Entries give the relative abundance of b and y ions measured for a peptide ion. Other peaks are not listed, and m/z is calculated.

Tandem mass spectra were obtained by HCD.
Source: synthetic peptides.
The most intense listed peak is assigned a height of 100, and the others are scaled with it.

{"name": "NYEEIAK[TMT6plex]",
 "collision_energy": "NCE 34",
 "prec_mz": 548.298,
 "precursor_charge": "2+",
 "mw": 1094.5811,
 "mz": [278.114, 376.276, 407.156, 447.313, 536.199, 560.397, 689.440, 818.482],
 "intensity": [33, 60, 19, 100, 8, 59, 49, 52],
 "assignment": ["b2", "y1", "b3", "y2", "b4", "y3", "y4", "y5"]}

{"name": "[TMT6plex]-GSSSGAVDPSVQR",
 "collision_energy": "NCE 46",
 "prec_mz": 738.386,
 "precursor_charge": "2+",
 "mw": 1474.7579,
 "mz": [175.119, 287.192, 303.178, 374.224, 402.246, 461.256, 489.278, 548.288, 586.331, 605.309, 676.346, 775.415, 890.442],
 "intensity": [33, 8, 5, 9, 2, 7, 2, 9, 100, 22, 28, 7, 25],
 "assignment": ["y1", "b1", "y2", "b2", "y3", "b3", "y4", "b4", "y5", "b5", "b6", "b7", "b8"]}

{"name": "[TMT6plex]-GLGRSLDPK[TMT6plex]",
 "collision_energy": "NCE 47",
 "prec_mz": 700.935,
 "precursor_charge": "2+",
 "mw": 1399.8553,
 "mz": [287.192, 376.276, 400.276, 457.297, 464.774, 473.328, 501.301, 613.398, 700.430, 701.440, 813.514, 928.541],
 "intensity": [17, 53, 31, 10, 13, 100, 5, 10, 11, 4, 9, 80],
 "assignment": ["b1", "y1", "b2", "b3", "b7^2", "y2", "y7^2", "b4", "b5", "y4", "b6", "b7"]}

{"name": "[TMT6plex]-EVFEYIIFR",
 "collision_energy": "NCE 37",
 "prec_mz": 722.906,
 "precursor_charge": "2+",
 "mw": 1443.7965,
 "mz": [175.119, 322.187, 359.213, 435.271, 458.281, 548.355, 605.350, 711.419, 734.392, 840.461, 897.456, 987.530, 1010.540, 1086.598, 1123.624, 1270.692],
 "intensity": [48, 11, 44, 8, 26, 5, 18, 35, 88, 10, 100, 30, 60, 39, 20, 9],
 "assignment": ["y1", "y2", "b1", "y3", "b2", "y4", "b3", "y5", "b4", "y6", "b5", "y7", "b6", "y8", "b7", "b8"]}

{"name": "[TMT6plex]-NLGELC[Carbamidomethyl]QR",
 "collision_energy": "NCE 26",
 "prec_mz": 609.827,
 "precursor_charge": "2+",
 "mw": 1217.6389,
 "mz": [175.119, 303.178, 344.213, 457.297, 463.208, 514.319, 576.292, 643.361, 756.445, 762.356, 875.440, 916.476, 1044.535],
 "intensity": [36, 6, 34, 35, 4, 10, 60, 100, 47, 44, 26, 24, 28],
 "assignment": ["y1", "y2", "b1", "b2", "y3", "b3", "y4", "b4", "b5", "y6", "y7", "b6", "b7"]}

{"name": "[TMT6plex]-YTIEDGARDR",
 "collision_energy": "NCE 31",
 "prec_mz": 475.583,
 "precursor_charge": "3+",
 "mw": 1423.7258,
 "mz": [175.119, 287.656, 290.146, 345.170, 393.234, 466.233, 494.281, 516.757, 568.301, 574.306, 607.365, 625.814, 736.408, 851.435],
 "intensity": [32, 100, 3, 19, 6, 1, 17, 3, 3, 2, 12, 30, 12, 35],
 "assignment": ["y1", "y5^2", "y2", "y6^2", "b1", "y8^2", "b2", "y9^2", "b8^2", "y5", "b3", "b9^2", "b4", "b5"]}

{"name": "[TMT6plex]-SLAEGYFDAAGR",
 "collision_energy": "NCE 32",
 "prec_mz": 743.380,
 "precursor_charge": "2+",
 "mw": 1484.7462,
 "mz": [175.119, 232.140, 303.178, 317.202, 374.215, 430.286, 489.242, 501.323, 630.366, 636.310, 687.387, 799.373, 850.451, 856.395, 985.437, 997.519, 1056.474, 1112.546, 1169.559, 1183.583, 1254.620, 1311.642],
 "intensity": [16, 3, 4, 24, 100, 21, 4, 20, 27, 5, 20, 3, 24, 27, 12, 7, 20, 54, 14, 8, 6, 7],
 "assignment": ["y1", "y2", "y3", "b1", "y4", "b2", "y5", "b3", "b4", "y6", "b5", "y7", "b6", "y8", "y9", "b7", "y10", "b8", "y11", "b9", "b10", "b11"]}

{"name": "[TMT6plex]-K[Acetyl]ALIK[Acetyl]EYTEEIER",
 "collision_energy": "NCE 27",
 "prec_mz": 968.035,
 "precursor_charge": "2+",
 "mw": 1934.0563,
 "mz": [175.119, 304.162, 400.276, 417.246, 471.313, 498.818, 546.288, 580.350, 584.397, 630.874, 675.331, 697.481, 776.378, 867.586, 939.442, 996.629, 1068.484, 1159.692, 1238.590, 1351.674, 1464.758, 1535.795, 1760.952],
 "intensity": [66, 5, 100, 21, 53, 5, 30, 5, 57, 7, 8, 59, 12, 29, 31, 35, 18, 11, 30, 19, 18, 26, 8],
 "assignment": ["y1", "y2", "b1", "y3", "b2", "b6^2", "y4", "b7^2", "b3", "b8^2", "y5", "b4", "y6", "b5", "y7", "b6", "y8", "b7", "y9", "y10", "y11", "y12", "b12"]}

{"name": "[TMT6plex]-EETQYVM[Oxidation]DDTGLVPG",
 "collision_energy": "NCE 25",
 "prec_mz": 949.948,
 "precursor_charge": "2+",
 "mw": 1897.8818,
 "mz": [173.092, 272.160, 589.303, 717.362, 880.425, 979.493, 1126.529, 1241.556, 1356.583, 1514.652, 1627.736, 1726.804],
 "intensity": [100, 13, 7, 23, 32, 63, 15, 5, 8, 13, 9, 21],
 "assignment": ["y2", "y3", "b3", "b4", "b5", "b6", "b7", "b8", "b9", "b11", "b12", "b13"]}

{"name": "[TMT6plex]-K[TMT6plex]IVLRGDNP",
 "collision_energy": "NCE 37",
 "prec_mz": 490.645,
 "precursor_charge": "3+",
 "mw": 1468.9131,
 "mz": [116.071, 294.218, 350.760, 400.294, 456.836, 563.397, 587.428, 620.911, 671.347, 677.932, 770.416, 883.500],
 "intensity": [100, 65, 48, 78, 52, 13, 13, 65, 13, 22, 26, 26],
 "assignment": ["y1", "b1^2", "b2^2", "b3^2", "b4^2", "b6^2", "b1", "b7^2", "y6", "b8^2", "y7", "y8"]}

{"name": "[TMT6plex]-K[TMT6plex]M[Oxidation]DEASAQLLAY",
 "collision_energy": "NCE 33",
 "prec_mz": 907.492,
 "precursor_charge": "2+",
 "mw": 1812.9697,
 "mz": [182.081, 253.118, 568.805, 587.428, 604.323, 668.353, 724.895, 781.437, 816.955, 849.490, 1207.639, 1335.698],
 "intensity": [3, 4, 6, 2, 15, 100, 58, 17, 5, 1, 2, 2],
 "assignment": ["y1", "y2", "b6^2", "b1", "b7^2", "b8^2", "b9^2", "b10^2", "b11^2", "b3", "b7", "b8"]}

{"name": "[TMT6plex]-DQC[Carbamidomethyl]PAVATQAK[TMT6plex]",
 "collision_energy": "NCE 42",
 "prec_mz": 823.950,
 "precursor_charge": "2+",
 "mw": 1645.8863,
 "mz": [345.197, 376.276, 447.313, 473.256, 575.371, 633.286, 676.419, 730.339, 747.456, 801.376, 846.525, 900.445, 917.562, 971.482, 1014.615, 1072.529],
 "intensity": [100, 40, 27, 41, 20, 42, 23, 9, 31, 43, 11, 27, 4, 12, 22, 5],
 "assignment": ["b1", "y1", "y2", "b2", "y3", "b3", "y4", "b4", "y5", "b5", "y6", "b6", "y7", "b7", "y8", "b8"]}